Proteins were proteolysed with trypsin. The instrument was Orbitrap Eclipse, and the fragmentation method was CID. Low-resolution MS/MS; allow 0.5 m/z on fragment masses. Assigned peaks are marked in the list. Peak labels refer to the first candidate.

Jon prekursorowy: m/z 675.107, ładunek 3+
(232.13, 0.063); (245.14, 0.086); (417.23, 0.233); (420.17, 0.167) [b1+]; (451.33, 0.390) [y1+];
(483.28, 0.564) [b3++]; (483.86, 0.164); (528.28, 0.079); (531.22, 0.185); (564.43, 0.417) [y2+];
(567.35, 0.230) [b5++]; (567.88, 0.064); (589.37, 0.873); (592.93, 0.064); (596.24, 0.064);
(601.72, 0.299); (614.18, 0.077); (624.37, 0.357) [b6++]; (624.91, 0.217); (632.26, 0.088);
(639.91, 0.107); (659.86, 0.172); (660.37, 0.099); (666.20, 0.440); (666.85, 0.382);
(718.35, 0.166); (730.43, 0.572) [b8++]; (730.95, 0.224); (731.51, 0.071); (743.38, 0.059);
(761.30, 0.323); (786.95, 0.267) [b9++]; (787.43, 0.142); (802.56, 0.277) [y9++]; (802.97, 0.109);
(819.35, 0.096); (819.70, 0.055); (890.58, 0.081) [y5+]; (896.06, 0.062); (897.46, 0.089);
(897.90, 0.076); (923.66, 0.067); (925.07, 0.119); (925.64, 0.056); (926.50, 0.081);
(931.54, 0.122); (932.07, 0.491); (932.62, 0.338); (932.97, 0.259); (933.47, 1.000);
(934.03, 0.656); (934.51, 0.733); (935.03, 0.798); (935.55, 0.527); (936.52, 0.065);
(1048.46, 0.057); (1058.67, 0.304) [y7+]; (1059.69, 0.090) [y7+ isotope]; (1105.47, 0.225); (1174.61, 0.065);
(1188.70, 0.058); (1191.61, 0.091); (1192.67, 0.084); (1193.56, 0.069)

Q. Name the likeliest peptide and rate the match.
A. [TMTpro]-DLK[TMTpro]PANVLLK[TMTpro], 99%

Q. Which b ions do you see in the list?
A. b1, b3, b5, b6, b8 and b9.

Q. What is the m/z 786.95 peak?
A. You are looking at b9++ at m/z 786.95, which corresponds to the first 9 residues (DLKPANVLL), charge 2+.

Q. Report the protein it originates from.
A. non-specific serine/threonine protein kinase (KY5_3134c, A0A291Q948), residues 142 to 151.